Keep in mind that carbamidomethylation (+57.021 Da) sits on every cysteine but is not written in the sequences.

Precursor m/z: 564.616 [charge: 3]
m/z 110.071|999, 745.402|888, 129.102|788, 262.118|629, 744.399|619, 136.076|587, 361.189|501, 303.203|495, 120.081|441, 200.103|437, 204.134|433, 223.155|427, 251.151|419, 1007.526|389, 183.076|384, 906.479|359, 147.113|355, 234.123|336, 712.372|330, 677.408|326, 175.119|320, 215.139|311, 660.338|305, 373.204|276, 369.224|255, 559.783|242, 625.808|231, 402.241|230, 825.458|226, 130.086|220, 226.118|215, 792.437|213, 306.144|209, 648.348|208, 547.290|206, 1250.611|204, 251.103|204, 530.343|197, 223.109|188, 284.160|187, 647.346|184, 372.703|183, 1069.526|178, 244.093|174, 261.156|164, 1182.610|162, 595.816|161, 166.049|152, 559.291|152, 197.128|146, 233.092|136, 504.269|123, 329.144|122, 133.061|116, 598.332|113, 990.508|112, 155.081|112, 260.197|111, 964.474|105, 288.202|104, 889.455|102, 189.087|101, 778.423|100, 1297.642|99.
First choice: AQEIDQTNDFKNLR, near certain, 99%
PTMs: none | Theoretical neutral mass: 1690.8275 Da | Share of listed intensity explained: 26% | Cleavages seen: 11 of 13 | Protein match: Isovaleryl-CoA dehydrogenase, mitochondrial (Ivd, Q9JHI5)
Annotated peaks:
m/z 110.071|999 "unassigned", 745.402|888 "unassigned", 129.102|788 "unassigned", 262.118|629 "unassigned", 744.399|619 "unassigned", 136.076|587 "unassigned", 361.189|501 "unassigned", 303.203|495 "unassigned", 120.081|441 "F immonium", 200.103|437 "b2", 204.134|433 "unassigned", 223.155|427 "unassigned", 251.151|419 "unassigned", 1007.526|389 "y8", 183.076|384 "b2-NH3", 906.479|359 "y7", 147.113|355 "unassigned", 234.123|336 "unassigned", 712.372|330 "unassigned", 677.408|326 "y5", 175.119|320 "y1", 215.139|311 "unassigned", 660.338|305 "unassigned", 373.204|276 "unassigned", 369.224|255 "unassigned", 559.783|242 "y9-NH3(2+)", 625.808|231 "y10(2+)", 402.241|230 "y3", 825.458|226 "unassigned", 130.086|220 "unassigned", 226.118|215 "unassigned", 792.437|213 "y6", 306.144|209 "unassigned", 648.348|208 "unassigned", 547.290|206 "unassigned", 1250.611|204 "y10", 251.103|204 "unassigned", 530.343|197 "y4", 223.109|188 "unassigned", 284.160|187 "unassigned", 647.346|184 "unassigned", 372.703|183 "unassigned", 1069.526|178 "unassigned", 244.093|174 "unassigned", 261.156|164 "unassigned", 1182.610|162 "unassigned", 595.816|161 "unassigned", 166.049|152 "unassigned", 559.291|152 "y9-H2O(2+)", 197.128|146 "unassigned", 233.092|136 "unassigned", 504.269|123 "y8(2+)", 329.144|122 "b3", 133.061|116 "unassigned", 598.332|113 "unassigned", 990.508|112 "y8-NH3", 155.081|112 "unassigned", 260.197|111 "unassigned", 964.474|105 "unassigned", 288.202|104 "y2", 889.455|102 "y7-NH3", 189.087|101 "unassigned", 778.423|100 "unassigned", 1297.642|99 "unassigned".
Likely also present: TSLLNTQPPR, charge 2, m/z 563.81; its peaks: b2 189.087, y3 369.224, y5 598.332, y6 712.372, y7 825.458

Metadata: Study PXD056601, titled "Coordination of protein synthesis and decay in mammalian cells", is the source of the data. Sampled organism(s): Mus musculus. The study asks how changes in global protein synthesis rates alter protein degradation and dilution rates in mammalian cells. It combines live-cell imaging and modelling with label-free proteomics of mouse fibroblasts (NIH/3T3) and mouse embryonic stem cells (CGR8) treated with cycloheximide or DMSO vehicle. Protein cleavage by trypsin. Fragment spectra were generated by HCD and measured on Orbitrap Exploris 480.